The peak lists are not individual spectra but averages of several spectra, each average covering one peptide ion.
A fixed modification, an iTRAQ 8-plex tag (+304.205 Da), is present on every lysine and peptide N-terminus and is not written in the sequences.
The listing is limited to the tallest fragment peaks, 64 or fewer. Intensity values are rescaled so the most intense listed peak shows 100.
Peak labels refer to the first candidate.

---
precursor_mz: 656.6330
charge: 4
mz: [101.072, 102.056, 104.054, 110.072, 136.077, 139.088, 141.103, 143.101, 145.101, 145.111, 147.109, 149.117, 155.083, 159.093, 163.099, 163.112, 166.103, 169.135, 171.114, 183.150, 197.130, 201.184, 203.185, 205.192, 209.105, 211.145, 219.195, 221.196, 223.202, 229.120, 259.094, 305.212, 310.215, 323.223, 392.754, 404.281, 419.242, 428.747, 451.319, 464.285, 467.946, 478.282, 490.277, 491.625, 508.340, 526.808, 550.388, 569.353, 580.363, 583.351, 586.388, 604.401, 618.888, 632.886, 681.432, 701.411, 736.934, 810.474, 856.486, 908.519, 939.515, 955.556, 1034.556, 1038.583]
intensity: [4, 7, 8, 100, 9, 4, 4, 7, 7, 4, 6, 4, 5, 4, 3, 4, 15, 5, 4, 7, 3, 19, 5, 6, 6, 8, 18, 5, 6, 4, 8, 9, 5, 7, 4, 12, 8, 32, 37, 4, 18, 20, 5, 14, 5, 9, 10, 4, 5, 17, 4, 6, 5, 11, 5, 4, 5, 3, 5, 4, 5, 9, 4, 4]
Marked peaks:
- 451.32: y1
- 550.39: y2
- 681.43: y3
- 810.47: y4
- 939.52: y5
- 1038.58: y6
- 404.28: b1
- 604.40: b3
- 856.49: b5
- 428.75: b5^2+
- 955.56: b6
- 478.28: b6^2+
- 526.81: b7^2+
- 583.35: b8^2+
- 632.89: b9^2+
- 701.41: b10^2+
- 467.95: b10^3+
- 736.93: b11^2+
- 491.63: b11^3+
- 586.39: b3-H2O
- 169.14: int(VP-CO)
- 183.15: int(PL-CO)
- 197.13: int(VP)
- 209.11: int(HA)
- 211.15: int(PL)
- 229.12: int(VE)
- 259.09: int(EE)
- 310.22: int(VPL)
- 102.06: Imm-E
- 104.05: Imm-M
- 110.07: Imm-H
- 305.21: whole tag
Best match: VLSHDVPLVHAIVEEMVK
Probability: 0.99
Monoisotopic mass: 2622.5029 Da
Intensity explained: 67%
Backbone bonds with an ion: 15 of 17
Source protein: Fructoselysine 6-phosphate deglycase (frlB, P0AC00)
Taxon: Escherichia coli
Order not fixed by the main ion series: L2-S3, H4-D5

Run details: Organism: Escherichia coli. These are HCD spectra.